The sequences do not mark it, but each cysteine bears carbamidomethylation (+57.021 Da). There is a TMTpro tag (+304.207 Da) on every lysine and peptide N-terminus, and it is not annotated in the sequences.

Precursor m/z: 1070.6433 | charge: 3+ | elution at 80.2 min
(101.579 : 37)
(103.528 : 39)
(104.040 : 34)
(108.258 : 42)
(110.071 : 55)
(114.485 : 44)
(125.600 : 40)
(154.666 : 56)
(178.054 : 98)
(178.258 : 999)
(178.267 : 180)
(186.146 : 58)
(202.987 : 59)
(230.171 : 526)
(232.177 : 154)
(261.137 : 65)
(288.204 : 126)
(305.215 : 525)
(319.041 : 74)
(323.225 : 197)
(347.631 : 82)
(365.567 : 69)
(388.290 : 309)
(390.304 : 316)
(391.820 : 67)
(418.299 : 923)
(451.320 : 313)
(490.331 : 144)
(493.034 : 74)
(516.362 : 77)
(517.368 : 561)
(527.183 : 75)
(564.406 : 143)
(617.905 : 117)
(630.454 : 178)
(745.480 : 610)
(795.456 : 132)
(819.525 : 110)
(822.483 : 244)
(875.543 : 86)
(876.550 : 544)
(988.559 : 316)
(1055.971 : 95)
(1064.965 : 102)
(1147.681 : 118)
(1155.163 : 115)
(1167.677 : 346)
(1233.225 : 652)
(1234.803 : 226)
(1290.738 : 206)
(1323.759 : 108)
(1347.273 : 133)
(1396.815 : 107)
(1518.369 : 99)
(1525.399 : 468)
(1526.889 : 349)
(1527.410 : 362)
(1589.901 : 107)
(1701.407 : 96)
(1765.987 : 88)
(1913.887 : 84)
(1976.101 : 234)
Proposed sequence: LVIN[Deamidated]GKPITIFQERDPTNIK 99%
Chemical formula: C128[13C]21H248N30[15N]6O40; Theoretical neutral mass: 3208.9005 Da; Error: +2.4 ppm; Cleavages seen: 10 of 19; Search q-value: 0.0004; Observed mass: 3208.908 Da
Interpreted peaks:
* 418.299 = b1
* 1233.225 = y16 2+
* 745.480 = b4
* 517.368 = b2
* 876.550 = y5
* 305.215 = tag ion
* 390.304 = a1
* 988.559 = y14 2+
* 451.320 = y1
* 1976.101 = y14
* 1234.803 = b6
* 1290.738 = y17 2+
* 630.454 = b3
* 490.331 = internal-GK
* 564.406 = y2
* 1347.273 = y18 2+
* 1147.681 = y7
* 617.905 = b6 2+
* 1323.759 = b18 2+
* 1396.815 = y19 2+
* 1064.965 = parent-NH3 3+
* 1765.987 = y12

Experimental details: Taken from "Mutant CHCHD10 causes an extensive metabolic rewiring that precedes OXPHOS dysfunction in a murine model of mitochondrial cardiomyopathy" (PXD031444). The material is from Mus musculus. Sample details: material: heart. Digestion enzyme: trypsin. Fragmentation was carried out by HCD, with Orbitrap Fusion Lumos as the instrument.